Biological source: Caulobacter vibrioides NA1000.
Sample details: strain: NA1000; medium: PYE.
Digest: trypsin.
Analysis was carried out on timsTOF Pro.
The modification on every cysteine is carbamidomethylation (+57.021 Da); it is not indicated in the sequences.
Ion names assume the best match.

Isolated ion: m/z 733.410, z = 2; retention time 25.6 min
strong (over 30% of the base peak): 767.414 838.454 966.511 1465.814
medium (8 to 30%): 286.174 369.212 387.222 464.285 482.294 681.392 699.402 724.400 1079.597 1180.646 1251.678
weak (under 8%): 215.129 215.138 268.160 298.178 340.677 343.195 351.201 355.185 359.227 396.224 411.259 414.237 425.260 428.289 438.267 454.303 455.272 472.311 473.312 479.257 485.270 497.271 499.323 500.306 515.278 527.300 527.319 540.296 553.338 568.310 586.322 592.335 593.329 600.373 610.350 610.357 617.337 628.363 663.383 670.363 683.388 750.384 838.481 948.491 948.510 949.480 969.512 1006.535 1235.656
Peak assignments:
767.414 y7
1465.814 precursor
838.454 y8
966.511 y9
1251.678 y12
1180.646 y11
369.212 b4-H2O
1079.597 y10
387.222 b4
699.402 b7
482.294 b5-H2O
724.400 precursor-H2O++
681.392 b7-H2O
286.174 b3
949.480 y9-NH3
500.306 b5
628.363 b6
670.363 y6
610.357 b6-H2O
343.195 int. TLQ
215.138 b2
617.337 y12-H2O++
948.510 y9-H2O
540.296 y10++
750.384 y7-NH3
359.227 a4
600.373 a6
472.311 a5
425.260 y3
First choice: TIATLQAPTSGHIR (very strong)
Modifications: none
Formula: C63H108N20O20
Calculated mass: 1464.8049 Da
Matched intensity: 82%
Bonds covered: 8 of 13
Species: Caulobacter vibrioides
Precursor neutral mass: 1464.805 Da